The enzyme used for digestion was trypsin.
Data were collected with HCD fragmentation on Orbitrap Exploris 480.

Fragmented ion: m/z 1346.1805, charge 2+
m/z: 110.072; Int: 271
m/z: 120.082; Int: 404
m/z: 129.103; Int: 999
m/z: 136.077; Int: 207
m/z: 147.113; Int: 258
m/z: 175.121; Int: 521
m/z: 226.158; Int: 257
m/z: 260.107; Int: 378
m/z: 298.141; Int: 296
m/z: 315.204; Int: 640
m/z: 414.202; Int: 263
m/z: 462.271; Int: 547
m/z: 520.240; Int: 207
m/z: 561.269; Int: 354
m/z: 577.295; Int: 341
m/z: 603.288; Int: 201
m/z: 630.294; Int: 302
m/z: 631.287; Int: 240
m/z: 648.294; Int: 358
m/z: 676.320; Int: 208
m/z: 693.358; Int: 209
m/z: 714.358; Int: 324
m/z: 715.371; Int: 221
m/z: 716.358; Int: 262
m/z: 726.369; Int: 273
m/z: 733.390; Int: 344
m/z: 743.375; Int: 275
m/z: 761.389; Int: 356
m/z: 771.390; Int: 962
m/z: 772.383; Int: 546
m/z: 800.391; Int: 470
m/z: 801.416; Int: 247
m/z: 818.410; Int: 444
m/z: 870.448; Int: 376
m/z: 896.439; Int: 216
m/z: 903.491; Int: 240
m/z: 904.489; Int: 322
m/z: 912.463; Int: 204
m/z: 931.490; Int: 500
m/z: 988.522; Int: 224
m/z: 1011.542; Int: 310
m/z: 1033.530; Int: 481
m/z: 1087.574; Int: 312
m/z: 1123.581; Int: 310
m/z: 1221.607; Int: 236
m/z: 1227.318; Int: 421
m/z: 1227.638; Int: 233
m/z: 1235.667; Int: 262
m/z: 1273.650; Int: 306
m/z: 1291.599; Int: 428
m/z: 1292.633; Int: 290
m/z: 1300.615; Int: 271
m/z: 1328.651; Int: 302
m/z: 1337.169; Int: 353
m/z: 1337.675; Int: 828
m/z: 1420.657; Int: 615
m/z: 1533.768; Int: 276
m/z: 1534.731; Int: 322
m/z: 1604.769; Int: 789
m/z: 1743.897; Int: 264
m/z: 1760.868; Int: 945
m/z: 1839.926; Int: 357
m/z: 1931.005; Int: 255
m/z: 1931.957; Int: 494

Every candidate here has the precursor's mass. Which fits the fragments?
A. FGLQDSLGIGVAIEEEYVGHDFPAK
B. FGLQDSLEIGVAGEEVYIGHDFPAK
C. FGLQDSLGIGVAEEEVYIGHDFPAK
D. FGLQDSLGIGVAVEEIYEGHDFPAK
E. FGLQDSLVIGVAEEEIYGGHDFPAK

A

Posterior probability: 99%
Peak annotations:
147.113,y1
315.204,y3
462.271,y4
577.295,y5
714.358,y6
771.390,y7
870.448,y8
1033.530,y9
1291.599,y11
1420.657,y12
1604.769,y14
1760.868,y16
561.269,b5
648.294,b6
761.389,b7
818.410,b8
931.490,b9
988.522,b10
1087.574,b11
129.103,y1-H2O
630.294,b6-H2O
743.375,b7-H2O
800.391,b8-H2O
733.390,a7
903.491,a9
1337.169,p-H2O(2+)
1337.675,p-NH3(2+)
414.202,GLQD internal
110.072,imm H
120.082,imm F
136.077,imm Y